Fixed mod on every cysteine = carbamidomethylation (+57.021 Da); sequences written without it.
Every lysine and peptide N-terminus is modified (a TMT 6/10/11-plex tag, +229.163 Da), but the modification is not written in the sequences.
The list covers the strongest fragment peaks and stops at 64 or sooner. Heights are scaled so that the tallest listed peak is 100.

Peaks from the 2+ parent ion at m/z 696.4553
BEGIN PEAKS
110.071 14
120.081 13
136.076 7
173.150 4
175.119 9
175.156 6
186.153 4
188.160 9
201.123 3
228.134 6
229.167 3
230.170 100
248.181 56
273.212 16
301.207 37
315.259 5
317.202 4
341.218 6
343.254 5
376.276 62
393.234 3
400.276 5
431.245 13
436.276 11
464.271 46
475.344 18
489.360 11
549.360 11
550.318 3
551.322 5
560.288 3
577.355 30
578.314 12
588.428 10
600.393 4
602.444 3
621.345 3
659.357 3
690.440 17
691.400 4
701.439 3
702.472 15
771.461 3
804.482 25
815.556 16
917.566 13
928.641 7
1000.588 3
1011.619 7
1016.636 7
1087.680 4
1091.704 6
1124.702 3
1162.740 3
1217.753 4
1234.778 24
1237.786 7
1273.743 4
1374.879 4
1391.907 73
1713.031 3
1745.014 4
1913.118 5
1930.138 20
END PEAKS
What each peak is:
| m/z | ion |
|---|---|
| 376.276 | y1+ +K |
| 475.344 | y2+ +V |
| 588.428 | y3+ +L |
| 702.472 | y4+ +N |
| 815.556 | y5+ +L |
| 928.641 | y6+ +I |
| 1091.704 | y7+ +Y |
| 301.207 | b1+ +A |
| 464.271 | b2+ +Y |
| 577.355 | b3+ +I |
| 690.440 | b4+ +L |
| 804.482 | b5+ +N |
| 917.566 | b6+ +L |
| 1016.636 | b7+ +V |
| 273.212 | a1+ |
| 436.276 | a2+ |
| 549.360 | a3+ |
| 1391.907 | p+ |
| 228.134 | LN internal |
| 341.218 | ILN internal |
| 136.076 | imm Y |
| 230.170 | whole tag |
Putative IDs:
#1 AYILNLVK (0.99)
Monoisotopic mass: 1390.8954 Da | Error: +0.5 ppm | Share of listed intensity explained: 63% | From protein: T-complex protein 1 subunit delta (CCT4, P50991) | Taxon: Homo sapiens | Precursor neutral mass: 1390.896 Da | Order not shown by the fragments: none

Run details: In terms of species, the sample is from Homo sapiens. Proteins were proteolysed with trypsin. The instrument was Q Exactive HF-X. The peak lists were processed by MaxQuant, which moves fragments of known charge to their 1+ m/z.